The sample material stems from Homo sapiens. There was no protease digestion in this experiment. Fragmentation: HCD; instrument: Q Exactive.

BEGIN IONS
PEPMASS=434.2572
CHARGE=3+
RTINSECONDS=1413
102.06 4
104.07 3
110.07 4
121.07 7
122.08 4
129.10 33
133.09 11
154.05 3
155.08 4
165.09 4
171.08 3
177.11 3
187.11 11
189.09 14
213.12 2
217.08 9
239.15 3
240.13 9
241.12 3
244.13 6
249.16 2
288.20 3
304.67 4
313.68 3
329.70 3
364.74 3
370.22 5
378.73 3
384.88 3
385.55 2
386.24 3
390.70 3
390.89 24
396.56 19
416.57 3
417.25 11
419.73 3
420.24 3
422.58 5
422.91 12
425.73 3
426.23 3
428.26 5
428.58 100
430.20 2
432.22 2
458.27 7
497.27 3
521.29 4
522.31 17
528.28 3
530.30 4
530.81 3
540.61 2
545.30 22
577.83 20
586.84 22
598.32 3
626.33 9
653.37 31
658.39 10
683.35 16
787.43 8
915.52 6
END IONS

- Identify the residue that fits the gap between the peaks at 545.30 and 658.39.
  The gap equals 113.09 and corresponds to leucine or isoleucine (L/I), which has a residue mass of 113.08.

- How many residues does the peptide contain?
  A total of 10 residues.

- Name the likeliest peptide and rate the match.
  {"KEKKELQERL": 0.99}

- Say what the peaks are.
  102.06 (E immonium) | 121.07 (b2-NH3++) | 240.13 (b2-H2O+) | 241.12 (b2-NH3+) | 249.16 (b4-NH3++) | 288.20 (y2+) | 313.68 (b5-NH3++) | 329.70 (y5++) | 370.22 (b6-NH3++) | 378.73 (b6++) | 386.24 (b3+) | 417.25 (y3+) | 428.26 (precursor-H2O+++) | 428.58 (precursor-NH3+++) | 458.27 (y7++) | 522.31 (y8++) | 528.28 (y4-NH3+) | 545.30 (y4+) | 577.83 (y9-H2O++) | 586.84 (y9++) | 658.39 (y5+) | 787.43 (y6+) | 915.52 (y7+)

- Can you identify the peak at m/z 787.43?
  The peak at m/z 787.43 comes from y6+, that is, the last 6 residues (ELQERL), charge 1+.

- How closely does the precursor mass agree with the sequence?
  Taking 434.2576 as the calculated m/z, the error equals -1.0 ppm.

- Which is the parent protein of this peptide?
  Eukaryotic translation initiation factor 3 subunit A (EIF3A, Q14152), residues 679 to 688.